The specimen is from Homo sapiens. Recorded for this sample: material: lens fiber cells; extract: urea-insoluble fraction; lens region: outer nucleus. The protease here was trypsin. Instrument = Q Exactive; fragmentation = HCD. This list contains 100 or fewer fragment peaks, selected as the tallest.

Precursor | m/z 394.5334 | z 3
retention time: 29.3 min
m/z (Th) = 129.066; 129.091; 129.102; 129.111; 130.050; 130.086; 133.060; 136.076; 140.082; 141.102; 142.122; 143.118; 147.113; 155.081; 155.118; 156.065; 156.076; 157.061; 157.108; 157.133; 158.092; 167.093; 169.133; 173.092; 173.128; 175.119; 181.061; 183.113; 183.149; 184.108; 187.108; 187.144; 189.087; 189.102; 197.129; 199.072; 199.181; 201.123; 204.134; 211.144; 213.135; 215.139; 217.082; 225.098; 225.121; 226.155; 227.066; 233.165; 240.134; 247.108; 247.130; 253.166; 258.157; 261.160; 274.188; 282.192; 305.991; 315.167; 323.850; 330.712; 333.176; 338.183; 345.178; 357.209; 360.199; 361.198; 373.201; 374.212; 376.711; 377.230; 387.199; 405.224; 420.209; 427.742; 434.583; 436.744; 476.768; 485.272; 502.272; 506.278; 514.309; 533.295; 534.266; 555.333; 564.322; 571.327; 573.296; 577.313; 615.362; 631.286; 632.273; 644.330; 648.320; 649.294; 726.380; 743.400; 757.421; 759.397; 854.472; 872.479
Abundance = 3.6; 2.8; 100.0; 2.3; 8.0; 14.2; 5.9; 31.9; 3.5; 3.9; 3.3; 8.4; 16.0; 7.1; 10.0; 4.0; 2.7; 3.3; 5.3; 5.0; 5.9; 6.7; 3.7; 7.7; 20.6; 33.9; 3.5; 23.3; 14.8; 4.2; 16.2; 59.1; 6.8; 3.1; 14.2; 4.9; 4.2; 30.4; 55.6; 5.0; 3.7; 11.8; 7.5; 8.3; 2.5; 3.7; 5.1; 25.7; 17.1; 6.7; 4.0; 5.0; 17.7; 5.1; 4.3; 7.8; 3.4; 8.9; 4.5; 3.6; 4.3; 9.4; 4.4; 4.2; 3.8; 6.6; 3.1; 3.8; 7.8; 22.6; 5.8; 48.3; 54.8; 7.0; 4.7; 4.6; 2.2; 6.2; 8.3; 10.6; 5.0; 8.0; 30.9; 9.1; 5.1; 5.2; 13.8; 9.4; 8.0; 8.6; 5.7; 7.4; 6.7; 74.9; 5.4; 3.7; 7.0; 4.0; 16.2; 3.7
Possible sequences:
* RTFEDISE(cam)K, probability 70%
* something else, probability 30%
Ions assigned: 129.102: y1-H2O; 649.294: b5; 420.209: y3; 405.224: b3; 534.266: b4; 377.230: a3; 258.157: b2; 147.113: y1; 130.086: y1-NH3; 315.167: y2-H2O; 631.286: b5-H2O; 533.295: y4; 648.320: y5; 167.093: y2 2+; 632.273: b5-NH3; 333.176: y2; 129.111: a1